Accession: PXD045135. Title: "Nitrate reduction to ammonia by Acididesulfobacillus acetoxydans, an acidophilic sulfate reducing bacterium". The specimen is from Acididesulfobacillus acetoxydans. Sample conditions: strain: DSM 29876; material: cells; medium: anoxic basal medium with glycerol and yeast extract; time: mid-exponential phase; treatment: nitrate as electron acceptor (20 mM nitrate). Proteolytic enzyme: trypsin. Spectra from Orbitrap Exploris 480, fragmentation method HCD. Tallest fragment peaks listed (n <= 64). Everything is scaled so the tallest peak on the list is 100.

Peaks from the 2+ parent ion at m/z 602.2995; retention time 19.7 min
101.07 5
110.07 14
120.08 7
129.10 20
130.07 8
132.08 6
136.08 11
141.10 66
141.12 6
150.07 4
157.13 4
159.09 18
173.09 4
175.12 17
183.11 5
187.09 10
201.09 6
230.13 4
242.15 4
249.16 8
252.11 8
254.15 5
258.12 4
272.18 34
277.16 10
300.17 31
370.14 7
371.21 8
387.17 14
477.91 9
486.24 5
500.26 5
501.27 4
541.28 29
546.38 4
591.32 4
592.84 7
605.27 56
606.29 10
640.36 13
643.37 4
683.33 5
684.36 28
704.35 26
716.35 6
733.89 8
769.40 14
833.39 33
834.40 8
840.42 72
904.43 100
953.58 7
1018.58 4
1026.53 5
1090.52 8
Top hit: IWAEVPM[Oxidation]GER
Est. probability: 99%
Also possible: none found
PTMs: oxidation on M7 | Mass error: +7.5 ppm | Intensity explained: 57% | Backbone bonds with an ion: 6 of 9 | Protein's organism: Acididesulfobacillus acetoxydans | Measured neutral mass: 1202.584 Da
What each peak is: {"175.12": "y1", "605.27": "y5", "704.35": "y6", "833.39": "y7", "904.43": "y8", "1090.52": "y9", "300.17": "b2", "371.21": "b3", "500.26": "b4", "541.28": "y5-64", "840.42": "y8-64", "272.18": "a2", "173.09": "internal AE-28", "201.09": "internal AE", "230.13": "internal WA-28", "258.12": "internal WA", "387.17": "internal WAE", "159.09": "immonium W"}